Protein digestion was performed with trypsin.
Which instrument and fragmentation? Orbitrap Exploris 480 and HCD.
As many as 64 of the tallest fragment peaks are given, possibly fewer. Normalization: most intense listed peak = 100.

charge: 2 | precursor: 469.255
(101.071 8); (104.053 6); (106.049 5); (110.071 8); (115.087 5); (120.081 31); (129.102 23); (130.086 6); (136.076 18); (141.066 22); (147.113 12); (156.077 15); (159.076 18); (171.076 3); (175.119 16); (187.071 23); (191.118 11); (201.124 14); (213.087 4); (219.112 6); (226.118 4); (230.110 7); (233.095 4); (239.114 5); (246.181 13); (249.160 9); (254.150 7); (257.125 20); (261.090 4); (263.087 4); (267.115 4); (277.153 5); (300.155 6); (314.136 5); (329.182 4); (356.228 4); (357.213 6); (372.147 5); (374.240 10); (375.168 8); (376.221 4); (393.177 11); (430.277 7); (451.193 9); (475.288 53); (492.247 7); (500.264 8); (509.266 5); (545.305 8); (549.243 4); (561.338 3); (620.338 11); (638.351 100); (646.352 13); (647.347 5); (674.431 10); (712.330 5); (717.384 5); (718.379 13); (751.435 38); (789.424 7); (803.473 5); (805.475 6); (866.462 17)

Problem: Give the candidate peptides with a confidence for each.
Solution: ADIYTQVK
Confidence: very strong

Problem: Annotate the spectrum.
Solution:
  147.113 y1
  246.181 y2
  374.240 y3
  475.288 y4
  638.351 y5
  751.435 y6
  376.221 y6++
  866.462 y7
  187.071 b2
  300.155 b3
  129.102 y1-H2O
  130.086 y1-NH3
  356.228 y3-H2O
  357.213 y3-NH3
  620.338 y5-H2O
  159.076 a2
  249.160 internal IY-CO
  277.153 internal IY
  329.182 internal TQV
  375.168 internal YTQ-H2O
  393.177 internal YTQ
  492.247 internal YTQV
  101.071 Imm-Q
  136.076 Imm-Y